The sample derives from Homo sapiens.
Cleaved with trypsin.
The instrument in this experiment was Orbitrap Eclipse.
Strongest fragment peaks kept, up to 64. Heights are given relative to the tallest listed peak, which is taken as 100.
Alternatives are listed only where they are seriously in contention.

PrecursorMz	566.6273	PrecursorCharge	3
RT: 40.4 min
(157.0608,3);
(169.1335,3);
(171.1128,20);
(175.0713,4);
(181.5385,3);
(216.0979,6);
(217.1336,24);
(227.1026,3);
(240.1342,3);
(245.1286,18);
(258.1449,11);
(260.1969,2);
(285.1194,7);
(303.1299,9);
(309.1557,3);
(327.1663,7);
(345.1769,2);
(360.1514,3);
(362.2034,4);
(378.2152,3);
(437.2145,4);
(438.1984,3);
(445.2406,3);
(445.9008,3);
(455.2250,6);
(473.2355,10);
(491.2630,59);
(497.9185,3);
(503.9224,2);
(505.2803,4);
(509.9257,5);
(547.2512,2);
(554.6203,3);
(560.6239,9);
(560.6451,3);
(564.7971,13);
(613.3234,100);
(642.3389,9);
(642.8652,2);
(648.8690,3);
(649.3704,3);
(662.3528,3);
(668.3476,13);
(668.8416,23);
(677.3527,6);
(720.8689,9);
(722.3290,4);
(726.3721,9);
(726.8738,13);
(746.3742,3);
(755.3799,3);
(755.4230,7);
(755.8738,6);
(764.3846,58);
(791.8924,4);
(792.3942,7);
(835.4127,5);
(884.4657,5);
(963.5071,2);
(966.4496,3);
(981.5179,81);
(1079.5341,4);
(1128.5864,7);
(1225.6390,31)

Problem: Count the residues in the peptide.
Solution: 16 amino acid residues.

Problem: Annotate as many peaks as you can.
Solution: int SS-H2O at 157.0608, b2 at 171.1128, int SS at 175.0713, int SQ at 216.0979, int PF-CO at 217.1336, int PE at 227.1026, b3-H2O at 240.1342, int PF at 245.1286, b3 at 258.1449, y2 at 260.1969, int SSQ-H2O at 285.1194, int SSQ at 303.1299, b4-H2O at 327.1663, b4 at 345.1769, y7²⁺ at 378.2152, a5 at 445.2406, b5-H2O at 455.2250, b5 at 473.2355, y9²⁺ at 491.2630, y5 at 505.2803, y14³⁺ at 509.9257, precursor-H2O³⁺ at 560.6239, y10²⁺ at 564.7971, y11²⁺ at 613.3234, y6 at 642.3389, y12-H2O²⁺ at 668.3476, y12-NH3²⁺ at 668.8416, y12²⁺ at 677.3527, y13²⁺ at 720.8689, y14-H2O²⁺ at 755.3799, y7 at 755.4230, y14-NH3²⁺ at 755.8738, y14²⁺ at 764.3846, y8 at 884.4657, y9-H2O at 963.5071, y9 at 981.5179, y10 at 1128.5864, y11 at 1225.6390

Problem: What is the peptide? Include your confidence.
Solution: GISSQPFPELHCAALK, probability 99%